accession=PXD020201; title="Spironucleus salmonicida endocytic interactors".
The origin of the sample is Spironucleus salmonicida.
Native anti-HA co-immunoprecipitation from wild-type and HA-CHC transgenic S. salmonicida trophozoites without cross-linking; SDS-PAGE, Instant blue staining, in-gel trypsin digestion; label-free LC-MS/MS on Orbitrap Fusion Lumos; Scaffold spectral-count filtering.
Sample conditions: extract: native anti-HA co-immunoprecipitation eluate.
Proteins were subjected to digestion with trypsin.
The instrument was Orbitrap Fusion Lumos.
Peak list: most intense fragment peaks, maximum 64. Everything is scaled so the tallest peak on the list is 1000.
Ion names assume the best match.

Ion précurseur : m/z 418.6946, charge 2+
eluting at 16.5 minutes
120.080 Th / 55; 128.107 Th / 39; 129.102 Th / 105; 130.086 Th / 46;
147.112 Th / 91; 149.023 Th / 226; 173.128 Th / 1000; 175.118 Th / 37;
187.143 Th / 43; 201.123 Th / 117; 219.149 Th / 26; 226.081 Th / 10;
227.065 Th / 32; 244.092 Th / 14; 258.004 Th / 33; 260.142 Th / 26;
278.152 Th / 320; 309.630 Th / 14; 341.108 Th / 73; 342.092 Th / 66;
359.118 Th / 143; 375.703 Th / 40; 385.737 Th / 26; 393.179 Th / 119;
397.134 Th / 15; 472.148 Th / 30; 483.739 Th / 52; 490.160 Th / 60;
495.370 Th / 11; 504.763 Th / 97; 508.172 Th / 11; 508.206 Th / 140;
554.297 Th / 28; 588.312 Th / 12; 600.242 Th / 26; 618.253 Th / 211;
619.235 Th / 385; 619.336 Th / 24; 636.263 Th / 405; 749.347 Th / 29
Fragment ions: 129.102 y1-H2O, 130.086 y1-NH3, 147.112 y1, 173.128 a2, 201.123 b2, 244.092 internal QD, 260.142 y2-H2O, 278.152 y2, 309.630 y5-H2O++, 359.118 internal QDD, 393.179 y3, 490.160 internal QDDM, 508.206 y4, 618.253 y5-H2O, 619.235 y5-NH3, 636.263 y5, 749.347 y6
Peptide call: SLQDDMK, probability 99%
Modifications: none
Formula: C33H57N9O14S
Mass error: +0.1 ppm
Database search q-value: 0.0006
Source protein: Chaperone protein DnaJ (SS50377_16409, V6LGZ6)
Position in protein: 193-199
Neutral mass: 835.375 Da